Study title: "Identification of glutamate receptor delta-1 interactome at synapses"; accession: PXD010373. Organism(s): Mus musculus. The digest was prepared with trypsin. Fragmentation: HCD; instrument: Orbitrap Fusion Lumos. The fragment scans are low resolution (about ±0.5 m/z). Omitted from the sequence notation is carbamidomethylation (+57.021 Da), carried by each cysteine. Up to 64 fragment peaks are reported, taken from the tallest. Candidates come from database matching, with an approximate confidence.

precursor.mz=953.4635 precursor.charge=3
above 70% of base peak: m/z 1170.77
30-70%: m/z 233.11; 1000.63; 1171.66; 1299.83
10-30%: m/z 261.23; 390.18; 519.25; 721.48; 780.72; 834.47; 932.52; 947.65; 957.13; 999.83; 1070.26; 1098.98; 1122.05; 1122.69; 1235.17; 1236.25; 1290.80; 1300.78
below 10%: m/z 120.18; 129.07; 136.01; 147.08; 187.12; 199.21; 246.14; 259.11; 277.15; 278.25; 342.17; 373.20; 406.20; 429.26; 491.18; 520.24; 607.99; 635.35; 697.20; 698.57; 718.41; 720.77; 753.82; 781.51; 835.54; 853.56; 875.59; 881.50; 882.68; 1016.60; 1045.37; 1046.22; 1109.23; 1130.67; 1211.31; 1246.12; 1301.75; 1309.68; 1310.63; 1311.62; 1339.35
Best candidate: LFEEPEDPSNRSFFSEIISSVSDVK (secure, 99%)
Modified residues: none
Molecular formula: C127H192N30O45
Cleavages seen: 10 of 24
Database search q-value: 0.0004
Protein: Serine/threonine-protein phosphatase 2A 55 kDa regulatory subunit B gamma isoform (Ppp2r2c, Q8BG02)
Fragment ions: y1+ = 147.08, y2+ = 246.14, y7+ = 721.48, y8+ = 834.47, y12+ = 1310.63, y18++ = 999.83, y20++ = 1122.05, y21++ = 1170.77, y22++ = 1235.17, y23++ = 1299.83, b2+ = 261.23, b3+ = 390.18, b4+ = 519.25, y1-H2O+ = 129.07, y23-H2O++ = 1290.80, a2+ = 233.11, imm. F = 120.18, b4+ isotope = 520.24, y8+ isotope = 835.54, y12+ isotope = 1311.62